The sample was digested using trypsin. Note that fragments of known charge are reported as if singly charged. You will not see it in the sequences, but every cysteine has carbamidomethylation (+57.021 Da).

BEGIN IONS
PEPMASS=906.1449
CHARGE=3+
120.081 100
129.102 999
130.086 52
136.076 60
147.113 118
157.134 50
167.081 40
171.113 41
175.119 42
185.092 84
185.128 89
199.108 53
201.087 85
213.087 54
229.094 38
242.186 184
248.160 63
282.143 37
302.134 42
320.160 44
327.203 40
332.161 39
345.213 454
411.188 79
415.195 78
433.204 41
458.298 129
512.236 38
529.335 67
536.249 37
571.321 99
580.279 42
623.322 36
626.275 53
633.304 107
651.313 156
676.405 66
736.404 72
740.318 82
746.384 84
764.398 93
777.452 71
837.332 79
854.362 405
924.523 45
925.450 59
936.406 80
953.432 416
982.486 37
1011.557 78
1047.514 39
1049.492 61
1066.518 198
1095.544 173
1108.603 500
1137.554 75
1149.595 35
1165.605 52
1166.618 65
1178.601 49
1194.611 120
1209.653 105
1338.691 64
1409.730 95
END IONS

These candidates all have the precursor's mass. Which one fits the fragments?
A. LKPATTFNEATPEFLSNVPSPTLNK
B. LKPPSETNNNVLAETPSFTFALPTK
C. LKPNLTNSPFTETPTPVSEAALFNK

Choice B, LKPPSETNNNVLAETPSFTFALPTK. The b and y ion matches total 2 for A, 16 for B and 2 for C.

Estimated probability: 99%
Ions assigned: {"y1-H2O+": 129.102, "y10+": 1108.603, "y3+": 345.213, "b2+": 242.186, "b10+": 1095.544, "int PSFTFA": 651.313, "y4+": 458.298, "b11+": 1194.611, "y1+": 147.113, "y11+": 1209.653, "imm. F": 120.081, "y13+": 1409.730, "int PPSE": 411.188, "y9+": 1011.557, "y7+": 777.452, "y5+": 529.335, "y6+": 676.405, "a11+": 1166.618, "y12+": 1338.691, "y2+": 248.160, "int PPSETN": 626.275, "y1-NH3+": 130.086, "y8+": 924.523, "int TFA": 320.160, "int PSFTF": 580.279, "int AET": 302.134, "y3-H2O+": 327.203, "int PSF": 332.161, "int PPSET": 512.236, "int PPS": 282.143}